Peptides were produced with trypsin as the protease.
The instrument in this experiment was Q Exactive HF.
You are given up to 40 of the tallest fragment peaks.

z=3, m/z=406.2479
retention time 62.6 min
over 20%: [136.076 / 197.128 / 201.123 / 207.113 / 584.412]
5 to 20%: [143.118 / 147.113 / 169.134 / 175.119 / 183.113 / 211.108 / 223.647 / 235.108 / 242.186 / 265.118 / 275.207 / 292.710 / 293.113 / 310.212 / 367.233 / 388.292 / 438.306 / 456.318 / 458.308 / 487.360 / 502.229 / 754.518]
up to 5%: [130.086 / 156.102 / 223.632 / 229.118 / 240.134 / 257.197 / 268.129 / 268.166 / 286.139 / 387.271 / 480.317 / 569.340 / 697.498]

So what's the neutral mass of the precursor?
From (m/z − 1.00728) × 3 we get 1215.722 Da.

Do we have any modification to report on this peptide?
The answer is no.

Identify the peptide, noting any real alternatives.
{"AYEVGLPVIKK": "near certain, 99%"}

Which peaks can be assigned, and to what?
130.086 = y1-NH3; 136.076 = Y immonium; 147.113 = y1; 169.134 = int. PV-CO; 197.128 = int. PV; 201.123 = int. EV-CO; 207.113 = a2; 211.108 = int. EV-H2O; 229.118 = int. EV; 235.108 = b2; 242.186 = int. IK; 257.197 = y2-H2O; 265.118 = int. YE-CO; 268.129 = int. EVG-H2O; 268.166 = int. GLP; 275.207 = y2; 286.139 = int. EVG; 292.710 = y5++; 293.113 = int. YE; 310.212 = int. LPV; 367.233 = int. VGLP; 388.292 = y3; 438.306 = int. PVIK; 487.360 = y4; 502.229 = b5-H2O; 584.412 = y5; 697.498 = y6; 754.518 = y7